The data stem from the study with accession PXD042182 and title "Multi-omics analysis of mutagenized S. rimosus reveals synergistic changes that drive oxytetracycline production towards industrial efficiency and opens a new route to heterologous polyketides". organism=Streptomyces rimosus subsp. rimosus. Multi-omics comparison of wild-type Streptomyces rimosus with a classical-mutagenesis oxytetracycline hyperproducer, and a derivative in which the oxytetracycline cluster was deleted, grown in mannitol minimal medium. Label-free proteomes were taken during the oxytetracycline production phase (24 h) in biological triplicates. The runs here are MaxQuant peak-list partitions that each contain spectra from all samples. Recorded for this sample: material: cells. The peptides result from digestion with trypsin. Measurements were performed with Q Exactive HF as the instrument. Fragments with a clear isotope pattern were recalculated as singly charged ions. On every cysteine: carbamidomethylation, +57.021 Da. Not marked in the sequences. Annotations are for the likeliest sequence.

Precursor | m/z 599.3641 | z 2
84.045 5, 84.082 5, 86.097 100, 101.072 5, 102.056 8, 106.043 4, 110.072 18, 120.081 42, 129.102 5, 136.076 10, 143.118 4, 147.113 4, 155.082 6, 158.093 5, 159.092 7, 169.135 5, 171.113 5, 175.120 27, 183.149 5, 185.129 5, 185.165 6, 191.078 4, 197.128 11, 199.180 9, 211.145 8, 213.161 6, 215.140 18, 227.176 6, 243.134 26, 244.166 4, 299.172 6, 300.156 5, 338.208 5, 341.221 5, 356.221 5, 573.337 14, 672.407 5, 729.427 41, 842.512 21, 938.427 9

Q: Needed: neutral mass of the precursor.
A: M = (m/z − 1.00728) × 2 = 1196.714 Da.

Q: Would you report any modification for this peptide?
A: The answer is no.

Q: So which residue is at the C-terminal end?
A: It is arginine (R).

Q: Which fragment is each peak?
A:
| m/z | ion |
|---|---|
| 84.045 | Imm-E-H2O |
| 86.097 | Imm-L/I |
| 102.056 | a1 |
| 143.118 | internal LG-CO |
| 158.093 | y1-NH3 |
| 171.113 | internal LG |
| 175.120 | y1 |
| 199.180 | internal LL-CO |
| 215.140 | a2 |
| 227.176 | internal LL |
| 243.134 | b2 |
| 338.208 | b3-H2O |
| 356.221 | b3 |
| 573.337 | y5 |
| 672.407 | y6 |
| 729.427 | y7 |
| 842.512 | y8 |

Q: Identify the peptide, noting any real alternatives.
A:
1) ELLLGVGLLDR: firm, 99%

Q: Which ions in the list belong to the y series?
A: y1, y5, y6, y7 and y8.

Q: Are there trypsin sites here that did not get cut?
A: None present.